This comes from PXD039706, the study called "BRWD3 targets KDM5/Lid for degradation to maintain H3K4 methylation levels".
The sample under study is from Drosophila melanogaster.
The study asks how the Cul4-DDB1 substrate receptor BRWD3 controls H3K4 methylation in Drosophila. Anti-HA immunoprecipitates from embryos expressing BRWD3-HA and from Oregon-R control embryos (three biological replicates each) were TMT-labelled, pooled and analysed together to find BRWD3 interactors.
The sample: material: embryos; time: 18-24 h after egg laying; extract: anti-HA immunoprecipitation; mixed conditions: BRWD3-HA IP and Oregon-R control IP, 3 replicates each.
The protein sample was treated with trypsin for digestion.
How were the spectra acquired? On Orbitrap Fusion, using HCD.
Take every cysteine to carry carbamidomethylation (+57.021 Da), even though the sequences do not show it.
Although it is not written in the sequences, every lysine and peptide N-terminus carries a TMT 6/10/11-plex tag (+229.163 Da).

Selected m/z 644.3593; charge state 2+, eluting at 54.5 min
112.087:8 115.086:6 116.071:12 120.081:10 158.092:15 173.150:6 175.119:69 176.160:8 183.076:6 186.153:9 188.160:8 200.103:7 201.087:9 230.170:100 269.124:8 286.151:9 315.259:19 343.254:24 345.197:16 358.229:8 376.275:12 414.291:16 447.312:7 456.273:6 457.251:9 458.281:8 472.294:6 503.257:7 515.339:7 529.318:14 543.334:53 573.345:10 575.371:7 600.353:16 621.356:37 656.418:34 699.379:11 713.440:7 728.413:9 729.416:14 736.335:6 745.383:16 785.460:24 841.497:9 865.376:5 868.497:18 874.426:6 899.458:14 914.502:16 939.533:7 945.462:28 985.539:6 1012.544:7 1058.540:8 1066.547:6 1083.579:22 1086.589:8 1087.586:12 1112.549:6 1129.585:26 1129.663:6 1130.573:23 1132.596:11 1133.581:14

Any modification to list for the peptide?
Yes, the peptide carries formylation on T6.

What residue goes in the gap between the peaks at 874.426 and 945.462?
Taking the difference yields 71.036, in agreement with alanine (A), residue mass 71.037.

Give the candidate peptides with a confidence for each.
- LAEIET(+27.99)AQR: 90%

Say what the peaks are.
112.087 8 imm R-NH3
115.086 6 unassigned
116.071 12 unassigned
120.081 10 unassigned
158.092 15 y1-NH3
173.150 6 unassigned
175.119 69 y1
176.160 8 unassigned
183.076 6 unassigned
186.153 9 unassigned
188.160 8 unassigned
200.103 7 unassigned
201.087 9 unassigned
230.170 100 whole tag
269.124 8 unassigned
286.151 9 y2-NH3
315.259 19 a1
343.254 24 b1
345.197 16 unassigned
358.229 8 unassigned
376.275 12 unassigned
414.291 16 b2
447.312 7 unassigned
456.273 6 unassigned
457.251 9 unassigned
458.281 8 unassigned
472.294 6 unassigned
503.257 7 y4
515.339 7 a3
529.318 14 unassigned
543.334 53 b3
573.345 10 unassigned
575.371 7 unassigned
600.353 16 unassigned
621.356 37 unassigned
656.418 34 b4
699.379 11 unassigned
713.440 7 unassigned
728.413 9 unassigned
729.416 14 unassigned
736.335 6 unassigned
745.383 16 y6
785.460 24 b5
841.497 9 unassigned
865.376 5 unassigned
868.497 18 unassigned
874.426 6 y7
899.458 14 unassigned
914.502 16 b6
939.533 7 unassigned
945.462 28 y8
985.539 6 b7
1012.544 7 unassigned
1058.540 8 unassigned
1066.547 6 unassigned
1083.579 22 unassigned
1086.589 8 unassigned
1087.586 12 unassigned
1112.549 6 unassigned
1129.585 26 unassigned
1129.663 6 unassigned
1130.573 23 unassigned
1132.596 11 unassigned
1133.581 14 unassigned

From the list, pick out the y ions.
y1, y4, y6, y7 and y8.